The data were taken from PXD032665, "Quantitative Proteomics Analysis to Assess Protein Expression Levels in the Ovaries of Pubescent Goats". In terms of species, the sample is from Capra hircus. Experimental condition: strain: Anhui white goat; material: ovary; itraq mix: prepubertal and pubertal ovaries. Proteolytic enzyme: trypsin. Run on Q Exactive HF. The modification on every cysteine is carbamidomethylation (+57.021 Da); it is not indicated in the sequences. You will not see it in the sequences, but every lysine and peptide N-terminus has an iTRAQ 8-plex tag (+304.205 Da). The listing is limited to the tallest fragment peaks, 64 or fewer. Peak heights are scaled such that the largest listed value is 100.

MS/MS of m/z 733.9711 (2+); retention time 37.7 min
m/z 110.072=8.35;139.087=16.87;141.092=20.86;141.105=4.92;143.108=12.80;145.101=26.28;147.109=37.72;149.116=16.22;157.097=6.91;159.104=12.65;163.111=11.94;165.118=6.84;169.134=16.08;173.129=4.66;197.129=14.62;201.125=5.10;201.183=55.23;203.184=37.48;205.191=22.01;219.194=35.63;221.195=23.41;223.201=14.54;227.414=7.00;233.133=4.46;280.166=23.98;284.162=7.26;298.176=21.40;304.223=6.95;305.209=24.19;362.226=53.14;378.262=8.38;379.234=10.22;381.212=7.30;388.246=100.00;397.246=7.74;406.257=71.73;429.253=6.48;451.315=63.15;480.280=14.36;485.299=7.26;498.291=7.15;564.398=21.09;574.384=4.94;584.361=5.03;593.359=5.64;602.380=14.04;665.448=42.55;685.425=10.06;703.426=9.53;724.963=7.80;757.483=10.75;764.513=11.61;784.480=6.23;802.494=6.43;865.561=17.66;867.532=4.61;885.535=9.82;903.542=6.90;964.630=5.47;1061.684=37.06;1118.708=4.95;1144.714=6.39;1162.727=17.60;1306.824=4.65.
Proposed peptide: TPVTVTLK (99%)
Mods: only the fixed ones | Monoisotopic mass: 1465.9329 Da | Share of listed intensity explained: 38% | Backbone bonds with an ion: 7 of 7 | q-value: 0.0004
Interpreted peaks: 451.315 -> y1, 564.398 -> y2, 665.448 -> y3, 764.513 -> y4, 865.561 -> y5, 964.630 -> y6, 1061.684 -> y7, 406.257 -> b1, 602.380 -> b3, 703.426 -> b4, 802.494 -> b5, 903.542 -> b6, 485.299 -> b2-H2O, 784.480 -> b5-H2O, 885.535 -> b6-H2O, 378.262 -> a1, 574.384 -> a3, 724.963 -> p-H2O^2, 280.166 -> int(PVT-H2O), 298.176 -> int(PVT), 397.246 -> int(PVTV), 498.291 -> int(PVTVT), 305.209 -> intact tag